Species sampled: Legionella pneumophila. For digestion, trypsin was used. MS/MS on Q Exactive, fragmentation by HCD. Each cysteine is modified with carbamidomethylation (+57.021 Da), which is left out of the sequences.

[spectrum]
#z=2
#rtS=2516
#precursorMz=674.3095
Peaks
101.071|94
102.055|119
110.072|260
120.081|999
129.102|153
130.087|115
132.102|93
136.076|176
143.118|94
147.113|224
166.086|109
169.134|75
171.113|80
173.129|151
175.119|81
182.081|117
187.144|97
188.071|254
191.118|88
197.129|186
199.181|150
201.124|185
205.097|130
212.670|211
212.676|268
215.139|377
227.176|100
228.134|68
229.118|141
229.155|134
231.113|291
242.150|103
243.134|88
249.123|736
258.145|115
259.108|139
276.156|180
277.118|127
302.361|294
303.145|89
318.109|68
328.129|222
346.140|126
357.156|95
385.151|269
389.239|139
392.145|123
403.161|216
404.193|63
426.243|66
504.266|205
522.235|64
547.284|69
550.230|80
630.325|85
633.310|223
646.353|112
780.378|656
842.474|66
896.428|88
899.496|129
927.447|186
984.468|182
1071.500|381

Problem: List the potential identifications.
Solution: EFSGFFEDIEK [almost certain]

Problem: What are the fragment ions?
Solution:
a1 102.055
imm. F 120.081
y1-H2O 129.102
y1-NH3 130.087
y1 147.113
internal DI-CO 201.124
internal GF 205.097
internal IE-CO 215.139
internal DI 229.118
internal IE 243.134
a2 249.123
y2-H2O 258.145
b2-H2O 259.108
y2 276.156
b2 277.118
b3-H2O 346.140
y3 389.239
internal FED 392.145
b4-H2O 403.161
y4 504.266
b5-H2O 550.230
y5 633.310
y6 780.378
y7 927.447
y8 984.468
y9 1071.500

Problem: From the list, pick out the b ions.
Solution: b2.

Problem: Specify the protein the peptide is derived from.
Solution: Lpg2527 family Dot/Icm T4SS effector (C3927_12730, A0AAN5PCW8), residues 59 to 69; number of other genes with the same peptide: 1.

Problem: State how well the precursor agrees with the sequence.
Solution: The theoretical m/z is 674.3088, which gives an error of +1.0 ppm.

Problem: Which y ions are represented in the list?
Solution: y1, y2, y3, y4, y5, y6, y7, y8 and y9.